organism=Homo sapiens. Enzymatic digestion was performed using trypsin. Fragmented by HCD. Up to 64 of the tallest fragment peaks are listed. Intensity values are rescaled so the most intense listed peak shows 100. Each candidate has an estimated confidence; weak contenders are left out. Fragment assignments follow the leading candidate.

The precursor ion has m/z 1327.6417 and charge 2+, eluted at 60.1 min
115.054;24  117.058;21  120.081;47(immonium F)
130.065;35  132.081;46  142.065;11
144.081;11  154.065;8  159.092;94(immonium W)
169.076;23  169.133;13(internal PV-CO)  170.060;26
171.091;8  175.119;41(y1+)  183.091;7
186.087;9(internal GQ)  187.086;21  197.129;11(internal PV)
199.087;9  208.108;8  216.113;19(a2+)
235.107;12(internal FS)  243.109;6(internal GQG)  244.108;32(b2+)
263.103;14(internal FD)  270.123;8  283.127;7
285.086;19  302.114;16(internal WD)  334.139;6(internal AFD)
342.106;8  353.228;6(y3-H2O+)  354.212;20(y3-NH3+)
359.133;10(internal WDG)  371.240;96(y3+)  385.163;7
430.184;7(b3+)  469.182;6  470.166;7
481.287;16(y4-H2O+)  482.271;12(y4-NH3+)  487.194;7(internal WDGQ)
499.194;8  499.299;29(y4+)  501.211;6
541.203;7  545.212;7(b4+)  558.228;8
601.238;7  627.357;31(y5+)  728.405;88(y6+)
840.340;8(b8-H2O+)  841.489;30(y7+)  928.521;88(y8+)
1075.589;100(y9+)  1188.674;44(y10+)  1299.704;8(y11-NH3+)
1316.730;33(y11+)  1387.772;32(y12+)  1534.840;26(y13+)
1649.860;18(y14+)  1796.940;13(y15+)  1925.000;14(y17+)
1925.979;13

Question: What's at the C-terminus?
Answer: Residue: arginine (R).

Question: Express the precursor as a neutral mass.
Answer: Mass (neutral) 2653.269 Da, computed as (m/z − 1.00728) × 2.

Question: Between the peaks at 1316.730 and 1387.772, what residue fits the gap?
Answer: The distance between the peaks is 71.042, which fits the residue mass of alanine (A), 71.037.

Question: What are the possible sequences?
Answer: GWWDGQGAFDFAQIFSLTQQPVR (99%)

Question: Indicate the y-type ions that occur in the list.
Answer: y1, y3, y4, y5, y6, y7, y8, y9, y10, y11, y12, y13, y14, y15 and y17.